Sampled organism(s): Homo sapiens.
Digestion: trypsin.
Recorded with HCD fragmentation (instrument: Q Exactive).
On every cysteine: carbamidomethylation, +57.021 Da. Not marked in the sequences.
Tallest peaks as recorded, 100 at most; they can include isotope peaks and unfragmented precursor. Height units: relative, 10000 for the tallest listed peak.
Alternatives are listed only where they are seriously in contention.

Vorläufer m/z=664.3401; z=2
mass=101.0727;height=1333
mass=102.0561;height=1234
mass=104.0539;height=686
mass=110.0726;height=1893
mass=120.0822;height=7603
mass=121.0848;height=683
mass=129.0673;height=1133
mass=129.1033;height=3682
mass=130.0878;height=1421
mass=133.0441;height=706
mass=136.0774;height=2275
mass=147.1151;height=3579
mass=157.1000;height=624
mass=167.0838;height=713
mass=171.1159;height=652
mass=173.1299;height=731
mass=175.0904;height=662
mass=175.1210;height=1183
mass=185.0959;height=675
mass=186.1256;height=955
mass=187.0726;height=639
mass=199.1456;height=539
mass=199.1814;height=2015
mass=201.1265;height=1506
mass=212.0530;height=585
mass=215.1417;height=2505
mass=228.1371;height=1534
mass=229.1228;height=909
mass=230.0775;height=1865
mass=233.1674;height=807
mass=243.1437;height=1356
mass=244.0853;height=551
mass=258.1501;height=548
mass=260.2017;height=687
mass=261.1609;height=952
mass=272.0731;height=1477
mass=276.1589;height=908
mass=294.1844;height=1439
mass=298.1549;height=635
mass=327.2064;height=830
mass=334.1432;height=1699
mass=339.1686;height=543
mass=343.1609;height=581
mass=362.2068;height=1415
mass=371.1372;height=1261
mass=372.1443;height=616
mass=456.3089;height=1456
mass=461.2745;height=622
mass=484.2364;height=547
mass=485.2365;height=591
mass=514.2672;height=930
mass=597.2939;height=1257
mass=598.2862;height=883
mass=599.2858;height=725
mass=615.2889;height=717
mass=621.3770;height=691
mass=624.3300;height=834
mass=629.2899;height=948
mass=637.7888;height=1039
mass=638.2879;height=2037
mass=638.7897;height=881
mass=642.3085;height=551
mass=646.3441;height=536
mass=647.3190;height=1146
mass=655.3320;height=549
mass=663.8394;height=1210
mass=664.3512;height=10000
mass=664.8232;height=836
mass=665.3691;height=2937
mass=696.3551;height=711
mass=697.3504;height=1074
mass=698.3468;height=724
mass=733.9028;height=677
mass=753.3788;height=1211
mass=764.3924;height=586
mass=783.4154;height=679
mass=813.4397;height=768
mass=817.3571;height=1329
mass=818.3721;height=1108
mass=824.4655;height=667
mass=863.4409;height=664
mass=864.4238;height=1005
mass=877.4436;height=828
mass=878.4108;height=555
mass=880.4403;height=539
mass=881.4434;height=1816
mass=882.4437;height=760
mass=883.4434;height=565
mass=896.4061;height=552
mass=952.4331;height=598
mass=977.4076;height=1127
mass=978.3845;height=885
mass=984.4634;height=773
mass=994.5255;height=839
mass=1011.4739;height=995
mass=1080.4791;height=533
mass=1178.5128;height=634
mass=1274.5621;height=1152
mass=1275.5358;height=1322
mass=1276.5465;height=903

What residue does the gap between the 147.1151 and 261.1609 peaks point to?
Peak-to-peak difference 114.0458; matches asparagine (N), residue mass 114.0429.

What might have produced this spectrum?
ADFLQEYVTNK [0.99]

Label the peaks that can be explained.
imm. Q at 101.0727, imm. E at 102.0561, imm. F at 120.0822, imm. F iso1 at 121.0848, y1-H2O at 129.1033, y1-NH3 at 130.0878, imm. Y at 136.0774, y1 at 147.1151, b2 at 187.0726, y2 at 261.1609, b3 at 334.1432, y3 at 362.2068, y4 at 461.2745, y5 at 624.3300, parent-H2O++ at 655.3320, y6 at 753.3788, y7-H2O at 863.4409, y7-NH3 at 864.4238, y7 at 881.4434, y7 iso1 at 882.4437, y7 iso2 at 883.4434, y8 at 994.5255

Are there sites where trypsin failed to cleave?
The peptide contains none.

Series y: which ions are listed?
y1, y2, y3, y4, y5, y6, y7 and y8.

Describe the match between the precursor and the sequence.
Calculated m/z: 664.3301; error: +15.1 ppm.